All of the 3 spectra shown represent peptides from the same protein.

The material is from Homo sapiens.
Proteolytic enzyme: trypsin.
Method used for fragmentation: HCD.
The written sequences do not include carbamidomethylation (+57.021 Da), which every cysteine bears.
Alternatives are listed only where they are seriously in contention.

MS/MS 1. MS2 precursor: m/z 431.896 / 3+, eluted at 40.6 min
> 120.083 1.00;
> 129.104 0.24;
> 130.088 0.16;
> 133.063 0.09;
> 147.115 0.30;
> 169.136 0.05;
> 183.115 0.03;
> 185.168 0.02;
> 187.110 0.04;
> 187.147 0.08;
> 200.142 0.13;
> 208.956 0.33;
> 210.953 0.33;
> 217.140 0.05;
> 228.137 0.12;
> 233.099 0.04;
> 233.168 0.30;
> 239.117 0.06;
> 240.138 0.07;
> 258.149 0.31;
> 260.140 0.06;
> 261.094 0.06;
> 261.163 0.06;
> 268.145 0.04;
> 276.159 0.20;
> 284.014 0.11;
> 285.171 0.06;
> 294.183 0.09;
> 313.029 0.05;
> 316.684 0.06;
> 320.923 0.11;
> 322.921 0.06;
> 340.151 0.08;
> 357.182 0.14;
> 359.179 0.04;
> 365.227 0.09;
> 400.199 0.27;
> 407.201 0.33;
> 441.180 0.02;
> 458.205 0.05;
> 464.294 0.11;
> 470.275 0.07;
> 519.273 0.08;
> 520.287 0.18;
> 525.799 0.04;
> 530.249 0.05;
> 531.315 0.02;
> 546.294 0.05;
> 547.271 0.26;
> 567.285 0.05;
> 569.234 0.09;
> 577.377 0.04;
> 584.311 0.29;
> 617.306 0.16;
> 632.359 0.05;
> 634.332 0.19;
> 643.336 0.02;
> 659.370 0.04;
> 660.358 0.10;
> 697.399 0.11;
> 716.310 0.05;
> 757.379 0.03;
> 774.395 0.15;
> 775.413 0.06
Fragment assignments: 147.115 y(1) | 276.159 y(2) | 407.201 y(3) | 520.287 y(4) | 634.332 y(5) | 525.799 y(8)^2 | 400.199 b(3) | 547.271 b(4) | 660.358 b(5) | 774.395 b(6) | 129.104 y(1)-H2O | 130.088 y(1)-NH3 | 258.149 y(2)-H2O | 617.306 y(5)-NH3 | 757.379 b(6)-NH3 | 519.273 a(4) | 632.359 a(5) | 200.142 LN-CO internal | 228.137 LN internal | 233.099 ME-CO internal | 233.168 FL-CO internal | 261.094 ME internal | 261.163 FL internal | 285.171 QR internal | 359.179 NLM internal | 531.315 RFLN internal | 120.083 F immonium
Ranking:
- DQRFLNLMEK: 0.99

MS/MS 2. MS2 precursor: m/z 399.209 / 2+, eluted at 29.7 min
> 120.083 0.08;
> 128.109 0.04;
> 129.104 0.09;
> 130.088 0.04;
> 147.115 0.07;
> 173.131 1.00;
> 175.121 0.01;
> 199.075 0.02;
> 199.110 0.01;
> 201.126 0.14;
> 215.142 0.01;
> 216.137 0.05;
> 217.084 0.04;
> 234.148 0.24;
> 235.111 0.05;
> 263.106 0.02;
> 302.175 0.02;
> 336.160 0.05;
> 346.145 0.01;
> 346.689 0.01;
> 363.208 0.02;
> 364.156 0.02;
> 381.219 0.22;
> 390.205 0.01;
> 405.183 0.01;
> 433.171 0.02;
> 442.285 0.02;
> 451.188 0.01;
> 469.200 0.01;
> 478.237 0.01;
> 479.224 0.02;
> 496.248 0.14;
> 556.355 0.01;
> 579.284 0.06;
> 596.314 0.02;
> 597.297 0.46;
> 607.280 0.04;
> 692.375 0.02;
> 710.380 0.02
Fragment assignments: 147.115 y(1) | 234.148 y(2) | 381.219 y(3) | 496.248 y(4) | 597.297 y(5) | 710.380 y(6) | 201.126 b(2) | 302.175 b(3) | 129.104 y(1)-H2O | 130.088 y(1)-NH3 | 216.137 y(2)-H2O | 363.208 y(3)-H2O | 478.237 y(4)-H2O | 479.224 y(4)-NH3 | 579.284 y(5)-H2O | 692.375 y(6)-H2O | 346.689 y(6)-H2O^2 | 173.131 a(2) | 390.205 precursor-H2O^2 | 199.075 TN(deam)-H2O internal | 215.142 LT internal | 217.084 TN(deam) internal | 235.111 FS internal | 263.106 N(deam)F internal | 346.145 TN(deam)F-H2O internal | 364.156 TN(deam)F internal | 451.188 TN(deam)FS internal | 120.083 F immonium
Ranking:
- SLTN(deam)FSK: 0.99

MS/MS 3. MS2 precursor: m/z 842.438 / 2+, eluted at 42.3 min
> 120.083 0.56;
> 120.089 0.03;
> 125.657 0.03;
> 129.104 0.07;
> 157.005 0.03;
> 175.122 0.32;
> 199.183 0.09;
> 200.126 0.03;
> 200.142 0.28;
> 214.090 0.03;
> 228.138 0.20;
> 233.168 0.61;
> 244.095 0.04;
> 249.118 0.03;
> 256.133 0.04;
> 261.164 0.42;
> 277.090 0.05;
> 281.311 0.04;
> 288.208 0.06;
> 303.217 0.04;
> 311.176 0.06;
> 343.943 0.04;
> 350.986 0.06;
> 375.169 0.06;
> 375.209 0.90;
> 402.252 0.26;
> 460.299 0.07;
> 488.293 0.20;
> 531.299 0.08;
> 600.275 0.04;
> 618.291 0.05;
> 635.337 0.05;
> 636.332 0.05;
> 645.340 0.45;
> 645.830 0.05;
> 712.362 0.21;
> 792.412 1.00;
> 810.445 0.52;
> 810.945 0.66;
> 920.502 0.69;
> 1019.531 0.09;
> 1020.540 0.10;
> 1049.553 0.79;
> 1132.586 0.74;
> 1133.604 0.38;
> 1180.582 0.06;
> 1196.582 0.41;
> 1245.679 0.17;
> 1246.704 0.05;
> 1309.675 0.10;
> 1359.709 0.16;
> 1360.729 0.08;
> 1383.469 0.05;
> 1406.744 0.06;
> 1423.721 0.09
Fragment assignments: 175.122 y(1) | 288.208 y(2) | 402.252 y(3) | 531.299 y(4) | 645.340 y(5) | 792.412 y(6) | 920.502 y(7) | 1049.553 y(8) | 1196.582 y(9) | 1309.675 y(10) | 1423.721 y(11) | 712.362 y(11)^2 | 261.164 b(2) | 375.209 b(3) | 488.293 b(4) | 635.337 b(5) | 1132.586 y(9)-CH4SO | 1245.679 y(10)-CH4SO | 233.168 a(2) | 460.299 a(4) | 810.445 precursor-CH4SO^2 | 200.142 LN-CO internal | 228.138 LN internal | 244.095 NE internal | 277.090 M(ox)E internal | 120.083 F immonium | 810.945 precursor-CH4SO^2+i
Ranking:
- FLNLM(ox)EKFNENLR: 0.99

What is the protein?
Cytochrome P450 2C18 (CYP2C18, P33260).

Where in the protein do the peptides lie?
SLTNFSK (53-59), DQRFLNLMEK (191-200), FLNLMEKFNENLR (194-206).

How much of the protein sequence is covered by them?
Of the 490 residues in the protein, the peptides cover 23, or 5%.